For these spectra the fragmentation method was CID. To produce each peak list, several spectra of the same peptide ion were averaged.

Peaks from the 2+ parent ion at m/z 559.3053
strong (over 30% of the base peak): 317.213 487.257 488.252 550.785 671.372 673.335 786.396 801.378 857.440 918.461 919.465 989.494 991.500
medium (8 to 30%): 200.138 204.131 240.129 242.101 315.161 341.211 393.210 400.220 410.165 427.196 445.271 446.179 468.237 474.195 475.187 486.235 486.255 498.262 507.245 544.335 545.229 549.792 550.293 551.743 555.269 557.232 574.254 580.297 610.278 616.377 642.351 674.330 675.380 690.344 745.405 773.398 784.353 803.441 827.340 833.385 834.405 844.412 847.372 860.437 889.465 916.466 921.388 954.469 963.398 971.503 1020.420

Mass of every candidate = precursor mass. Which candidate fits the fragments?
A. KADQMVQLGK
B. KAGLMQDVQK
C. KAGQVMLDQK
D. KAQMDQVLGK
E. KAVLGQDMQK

Option A, KADQMVQLGK. Number of matched b and y ions: 15 for A, 5 for B, 5 for C, 10 for D and 5 for E.

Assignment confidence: high, 99%
Identified fragments:
m/z 204.131: y(2)+
m/z 317.213: y(3)+
m/z 445.271: y(4)+
m/z 544.335: y(5)+
m/z 675.380: y(6)+
m/z 803.441: y(7)+
m/z 918.461: y(8)+
m/z 989.494: y(9)+
m/z 200.138: b(2)+
m/z 315.161: b(3)+
m/z 574.254: b(5)+
m/z 673.335: b(6)+
m/z 801.378: b(7)+
m/z 971.503: b(9)+
m/z 486.255: b(9)++
m/z 786.396: y(7)-NH3+
m/z 557.232: b(5)-NH3+
m/z 784.353: b(7)-NH3+
m/z 954.469: b(9)-NH3+
m/z 773.398: a(7)+
m/z 550.293: parent-H2O++
m/z 550.785: parent-NH3++
m/z 341.211: internal-VQL
m/z 474.195: internal-DQMV
m/z 674.330: b(6)+ M+1
m/z 919.465: y(8)+ M+1